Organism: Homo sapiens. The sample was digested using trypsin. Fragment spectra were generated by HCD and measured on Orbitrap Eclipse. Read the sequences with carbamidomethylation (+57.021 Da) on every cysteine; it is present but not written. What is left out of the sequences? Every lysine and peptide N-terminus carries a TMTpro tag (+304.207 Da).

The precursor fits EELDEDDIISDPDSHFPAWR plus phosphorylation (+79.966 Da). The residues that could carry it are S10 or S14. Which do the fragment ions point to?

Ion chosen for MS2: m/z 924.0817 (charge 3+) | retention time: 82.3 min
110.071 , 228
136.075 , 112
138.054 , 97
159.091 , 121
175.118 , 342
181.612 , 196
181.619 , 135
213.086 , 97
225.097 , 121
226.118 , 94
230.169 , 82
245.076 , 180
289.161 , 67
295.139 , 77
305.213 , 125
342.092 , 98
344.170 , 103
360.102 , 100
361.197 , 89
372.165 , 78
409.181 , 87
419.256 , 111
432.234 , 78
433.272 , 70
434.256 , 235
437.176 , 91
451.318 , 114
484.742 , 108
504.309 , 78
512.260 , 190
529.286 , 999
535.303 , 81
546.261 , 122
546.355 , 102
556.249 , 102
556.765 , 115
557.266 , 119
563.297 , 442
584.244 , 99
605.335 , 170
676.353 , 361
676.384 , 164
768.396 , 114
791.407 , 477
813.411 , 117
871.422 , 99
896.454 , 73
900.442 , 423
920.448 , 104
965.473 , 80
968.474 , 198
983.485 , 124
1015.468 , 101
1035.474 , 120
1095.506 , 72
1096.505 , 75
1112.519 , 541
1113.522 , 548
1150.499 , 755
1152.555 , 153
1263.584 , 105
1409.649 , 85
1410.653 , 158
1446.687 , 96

y9++ at 556.765, y7 at 900.442 and y9 at 1112.519 will fit S10 but will not fit S14. The modified residue is S10: EELDEDDIIS[Phospho]DPDSHFPAWR.

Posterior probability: 99%
Explained peaks: 529.286 y4, 1150.499 b7, 1113.522 y9 M+1, 1112.519 y9, 791.407 b4, 563.297 b2, 900.442 y7, 676.353 y5, 175.118 y1, 434.256 b1, 110.071 immonium H, 512.260 y4-NH3, 245.076 internal DE, 676.384 b3, 305.213 cleaved tag, 225.097 internal SH, 159.091 immonium W, 1035.474 b6, 557.266 y9++ M+1, 813.411 y6, 556.765 y9++, 1263.584 b8, 920.448 b5, 344.170 y2-NH3, 1015.468 y8, 360.102 internal DED, 584.244 internal PDSHF, 342.092 internal DED-H2O, 213.086 internal DP, 437.176 internal PDSH, 361.197 y2, 1409.649 y12-H3PO4, 535.303 a2, 432.234 y3, 372.165 internal SHF